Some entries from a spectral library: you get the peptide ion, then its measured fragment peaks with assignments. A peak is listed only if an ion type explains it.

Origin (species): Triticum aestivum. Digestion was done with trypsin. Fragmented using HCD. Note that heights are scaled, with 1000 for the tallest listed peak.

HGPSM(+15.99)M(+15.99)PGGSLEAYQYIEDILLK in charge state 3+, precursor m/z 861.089
```text
• 110.071/162 (Imm-H)
• 129.103/208 (y1-H2O)
• 130.087/157 (y1-NH3)
• 136.076/1000 (Imm-Y)
• 147.113/298 (y1)
• 243.135/139 (int. LE)
• 260.198/186 (y2)
• 292.130/249 (int. YQ)
• 337.126/152 (b6++)
• 358.162/188 (int. IED)
• 373.282/208 (y3)
• 414.163/139 (b8++)
• 442.675/158 (b9++)
• 477.184/249 (b10-H2O++)
• 486.190/152 (b10++)
• 486.368/146 (y4)
• 521.225/134 (int. YIED)
• 526.212/142 (b5)
• 533.729/145 (b11-H2O++)
• 601.394/127 (y5)
• 607.250/171 (b12++)
• 609.245/142 (b6-CH4SO)
• 642.771/126 (b13++)
• 673.245/497 (b6)
• 730.437/264 (y6)
• 843.527/314 (y7)
• 884.342/160 (b9)
• 953.363/233 (b10-H2O)
• 971.370/355 (b10)
• 1006.586/490 (y8)
• 1084.460/131 (b11)
• 1117.620/147 (y9-NH3)
• 1134.645/202 (y9)
• 1220.542/157 (b13-CH4SO)
• 1284.536/242 (b13)
• 1297.704/149 (y10)
```
Match probability: 0.90

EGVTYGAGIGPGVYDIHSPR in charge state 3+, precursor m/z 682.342
```text
• 110.071/222 (Imm-H)
• 136.076/506 (Imm-Y)
• 155.082/221 (int. GP)
• 169.061/240 (b2-H2O)
• 175.120/240 (y1)
• 187.072/603 (b2)
• 201.125/161 (int. VT)
• 212.104/178 (int. GPG)
• 237.124/342 (int. TY-CO)
• 254.150/130 (int. PGV)
• 258.144/159 (a3)
• 265.119/133 (int. TY)
• 272.173/315 (y2)
• 286.141/174 (b3)
• 359.204/418 (y3)
• 369.177/455 (b4-H2O)
• 496.264/389 (y4)
• 570.795/470 (y10++)
• 589.258/141 (b6-H2O)
• 599.306/580 (y11++)
• 609.349/527 (y5)
• 724.376/360 (y6)
• 887.439/988 (y7)
• 986.503/132 (y8)
• 1043.526/307 (y9)
• 1140.583/625 (y10)
• 1197.604/1000 (y11)
```
Match probability: 0.99